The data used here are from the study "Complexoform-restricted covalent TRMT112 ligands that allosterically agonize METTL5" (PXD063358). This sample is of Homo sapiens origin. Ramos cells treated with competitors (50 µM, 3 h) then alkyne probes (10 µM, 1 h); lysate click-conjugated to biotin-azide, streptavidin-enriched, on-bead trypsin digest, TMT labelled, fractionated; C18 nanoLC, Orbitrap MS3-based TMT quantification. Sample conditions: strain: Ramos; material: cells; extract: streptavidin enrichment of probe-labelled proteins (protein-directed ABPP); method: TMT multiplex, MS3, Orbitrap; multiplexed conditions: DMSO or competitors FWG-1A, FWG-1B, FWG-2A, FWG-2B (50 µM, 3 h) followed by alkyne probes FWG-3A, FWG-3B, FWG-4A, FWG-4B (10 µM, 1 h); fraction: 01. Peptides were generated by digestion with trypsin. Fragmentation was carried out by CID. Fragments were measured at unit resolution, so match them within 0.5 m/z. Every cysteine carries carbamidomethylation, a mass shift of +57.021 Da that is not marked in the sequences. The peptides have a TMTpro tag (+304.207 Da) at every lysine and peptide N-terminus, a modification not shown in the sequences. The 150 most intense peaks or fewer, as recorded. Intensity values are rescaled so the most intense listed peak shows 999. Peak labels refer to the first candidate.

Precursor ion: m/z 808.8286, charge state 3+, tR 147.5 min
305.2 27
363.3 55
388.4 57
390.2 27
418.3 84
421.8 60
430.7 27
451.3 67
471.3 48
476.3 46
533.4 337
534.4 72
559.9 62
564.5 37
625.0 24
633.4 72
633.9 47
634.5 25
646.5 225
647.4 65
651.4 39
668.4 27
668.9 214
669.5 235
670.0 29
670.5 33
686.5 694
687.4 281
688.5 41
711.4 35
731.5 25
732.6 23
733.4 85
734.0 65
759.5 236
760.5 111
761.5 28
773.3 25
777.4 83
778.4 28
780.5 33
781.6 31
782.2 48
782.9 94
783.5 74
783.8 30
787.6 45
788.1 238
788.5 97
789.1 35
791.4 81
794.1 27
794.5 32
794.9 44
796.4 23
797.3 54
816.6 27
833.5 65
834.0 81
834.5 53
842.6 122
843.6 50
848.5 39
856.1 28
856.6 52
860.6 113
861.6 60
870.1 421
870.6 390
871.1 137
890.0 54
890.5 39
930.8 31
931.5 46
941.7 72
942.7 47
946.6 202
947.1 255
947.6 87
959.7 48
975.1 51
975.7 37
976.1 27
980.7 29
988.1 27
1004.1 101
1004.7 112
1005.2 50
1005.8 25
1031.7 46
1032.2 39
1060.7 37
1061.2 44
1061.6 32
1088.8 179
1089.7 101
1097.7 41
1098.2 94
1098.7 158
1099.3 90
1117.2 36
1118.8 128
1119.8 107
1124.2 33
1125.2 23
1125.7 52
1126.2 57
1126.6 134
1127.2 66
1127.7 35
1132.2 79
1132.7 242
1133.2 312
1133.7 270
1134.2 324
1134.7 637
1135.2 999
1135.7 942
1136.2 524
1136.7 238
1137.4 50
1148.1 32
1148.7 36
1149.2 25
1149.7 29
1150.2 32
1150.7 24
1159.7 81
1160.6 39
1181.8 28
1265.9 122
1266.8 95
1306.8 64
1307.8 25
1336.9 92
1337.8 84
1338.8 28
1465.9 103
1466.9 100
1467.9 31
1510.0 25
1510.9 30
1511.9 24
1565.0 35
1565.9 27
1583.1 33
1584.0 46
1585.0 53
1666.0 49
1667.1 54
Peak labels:
y3	363.3
y4	476.3
y6	686.5
y7	1118.8
y8	1265.9
y8++	633.4
y9	1336.9
y9++	668.9
y10	1465.9
y10++	733.4
y11	1565.0
y11++	782.9
y12	1666.0
y12++	834.0
y14++	946.6
y15++	1004.1
b1	418.3
b2	533.4
b3	646.5
b4	759.5
b5	860.6
b6	959.7
b7	1088.8
b8	1159.7
b9	1306.8
b10++	870.1
b13++	1031.7
b15++	1125.7
b5-H2O	842.6
b6-H2O	941.7
b2 M+1	534.4
b3 M+1	647.4
y6 M+1	687.4
b4 M+1	760.5
b5-H2O M+1	843.6
b5 M+1	861.6
b6-H2O M+1	942.7
b7 M+1	1089.7
y7 M+1	1119.8
b8 M+1	1160.6
y8 M+1	1266.8
b9 M+1	1307.8
y9 M+1	1337.8
y10 M+1	1466.9
y11 M+1	1565.9
y12 M+1	1667.1
Potential peptides:
1. LDLITVEAFKPILSTR | 99%
Molecular formula: C100[13C]14H192N22[15N]4O30
Precursor error: -0.4 ppm
Matched intensity: 36%
Cleavages seen: 13 of 15
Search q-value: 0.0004
From protein: Proteasome assembly chaperone 1 (PSMG1, O95456)
Protein positions: 242-257
Organism: Homo sapiens
Order not fixed by the main ion series: P11-I12, S14-T15